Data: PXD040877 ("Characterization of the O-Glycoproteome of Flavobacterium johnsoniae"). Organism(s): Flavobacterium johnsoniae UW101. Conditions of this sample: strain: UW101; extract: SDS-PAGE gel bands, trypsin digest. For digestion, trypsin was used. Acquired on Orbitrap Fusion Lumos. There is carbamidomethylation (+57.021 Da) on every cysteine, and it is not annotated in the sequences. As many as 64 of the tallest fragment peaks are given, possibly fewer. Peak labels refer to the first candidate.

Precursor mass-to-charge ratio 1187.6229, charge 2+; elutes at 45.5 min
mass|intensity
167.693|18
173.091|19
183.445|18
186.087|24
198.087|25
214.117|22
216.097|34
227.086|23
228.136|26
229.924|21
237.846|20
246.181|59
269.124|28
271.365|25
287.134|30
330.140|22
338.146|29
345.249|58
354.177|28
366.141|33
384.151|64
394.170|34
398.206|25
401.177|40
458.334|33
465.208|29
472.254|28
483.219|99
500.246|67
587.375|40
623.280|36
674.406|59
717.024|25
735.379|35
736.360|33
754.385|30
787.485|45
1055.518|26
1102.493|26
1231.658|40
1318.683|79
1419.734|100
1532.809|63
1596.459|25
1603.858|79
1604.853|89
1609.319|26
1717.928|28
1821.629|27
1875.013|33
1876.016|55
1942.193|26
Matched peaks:
| m/z | ion |
|---|---|
| 246.181 | y2 +VK |
| 345.249 | y3 +V |
| 458.334 | y4 +I |
| 587.375 | y5 +E |
| 674.406 | y6 +S |
| 787.485 | y7 +L |
| 1231.658 | y11 |
| 1318.683 | y12 +S |
| 1419.734 | y13 +T |
| 1532.809 | y14 +L |
| 1603.858 | y15 +A |
| 1875.013 | y18 +GTI |
| 216.097 | b3 +GGT |
| 287.134 | b4 +A |
| 401.177 | b5 +N |
| 500.246 | b6 +V |
| 198.087 | b3-H2O |
| 269.124 | b4-H2O |
| 384.151 | b5-NH3 |
| 483.219 | b6-NH3 |
| 754.385 | b9-NH3 |
| 472.254 | a6 |
| 173.091 | internal TA |
| 186.087 | internal AN |
| 214.117 | internal NV |
| 1604.853 | y15 isotope |
| 1876.016 | y18 isotope |
Candidate: GGTANVGTIALTSNSNELSEIVVK
Reliability: very high, 99%
Precursor mass error: -3.2 ppm | Intensity explained: 67% | Measured neutral mass: 2373.231 Da | Peptide ends: one end was not made by the enzyme | Stretches of unproven order: G1-T3, G7-I9, N14-E17, V23-K24